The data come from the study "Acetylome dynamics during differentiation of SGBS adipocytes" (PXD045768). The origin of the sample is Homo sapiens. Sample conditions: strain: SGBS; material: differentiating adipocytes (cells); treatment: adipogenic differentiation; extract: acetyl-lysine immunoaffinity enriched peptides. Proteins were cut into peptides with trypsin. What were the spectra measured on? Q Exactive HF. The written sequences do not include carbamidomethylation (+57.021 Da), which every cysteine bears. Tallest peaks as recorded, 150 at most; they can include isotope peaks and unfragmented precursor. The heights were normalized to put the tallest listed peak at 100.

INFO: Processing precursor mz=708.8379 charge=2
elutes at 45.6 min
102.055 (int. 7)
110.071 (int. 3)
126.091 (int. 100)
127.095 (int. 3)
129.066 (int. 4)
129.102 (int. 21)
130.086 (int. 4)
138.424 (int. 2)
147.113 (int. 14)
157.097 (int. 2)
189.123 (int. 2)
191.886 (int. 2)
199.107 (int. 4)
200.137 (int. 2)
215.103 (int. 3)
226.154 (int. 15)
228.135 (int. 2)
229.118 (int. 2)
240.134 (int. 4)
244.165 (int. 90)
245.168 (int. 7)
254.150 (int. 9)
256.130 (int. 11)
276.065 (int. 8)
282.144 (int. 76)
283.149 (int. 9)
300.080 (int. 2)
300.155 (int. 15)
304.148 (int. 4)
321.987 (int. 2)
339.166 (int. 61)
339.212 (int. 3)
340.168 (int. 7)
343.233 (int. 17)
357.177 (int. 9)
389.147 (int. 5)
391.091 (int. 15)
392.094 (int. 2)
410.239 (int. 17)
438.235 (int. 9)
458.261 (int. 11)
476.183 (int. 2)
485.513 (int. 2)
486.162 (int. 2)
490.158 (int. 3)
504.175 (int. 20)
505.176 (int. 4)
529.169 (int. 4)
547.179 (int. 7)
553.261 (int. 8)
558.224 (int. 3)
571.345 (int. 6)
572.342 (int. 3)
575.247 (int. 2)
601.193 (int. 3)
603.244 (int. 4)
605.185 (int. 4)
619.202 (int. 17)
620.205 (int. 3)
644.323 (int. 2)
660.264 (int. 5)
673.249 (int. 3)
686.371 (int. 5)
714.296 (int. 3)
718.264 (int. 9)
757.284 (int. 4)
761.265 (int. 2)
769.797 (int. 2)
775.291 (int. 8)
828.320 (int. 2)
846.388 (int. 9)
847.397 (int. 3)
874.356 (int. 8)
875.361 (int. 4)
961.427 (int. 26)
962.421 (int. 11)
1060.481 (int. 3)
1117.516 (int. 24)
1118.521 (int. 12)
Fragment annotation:
102.055: a1
126.091: immonium K(ac)-NH3
127.095: immonium K(ac)-NH3+i
129.102: y1-H2O
130.086: y1-NH3
147.113: y1
157.097: int(GV)
200.137: int(K(+42.01)G-CO)
215.103: int(VD)
226.154: y2-H2O
228.135: int(K(+42.01)G)
229.118: int(DI)
244.165: y2
245.168: y2+i
276.065: int(DC)
282.144: b2-H2O
283.149: b2-H2O+i
300.155: b2
339.166: b3-H2O
340.168: b3-H2O+i
343.233: y3
357.177: b3
389.147: int(CDI)
391.091: int(DCD)
392.094: int(DCD)+i
438.235: b4-H2O
458.261: y4
490.158: int(VDCD)
504.175: int(DCDI)
505.176: int(DCDI)+i
553.261: b5-H2O
571.345: y5
686.371: y6
828.320: b7-H2O
961.427: y8
1117.516: y10
1118.521: y10+i
What it could be:
* EK(+42.01)GVDCDIDVPK	firm
Molecular formula: C59H97N15O23S; Intensity explained: 76%; Bond coverage: 9 of 11; Stretches of unproven order: E1-K2, D5-C6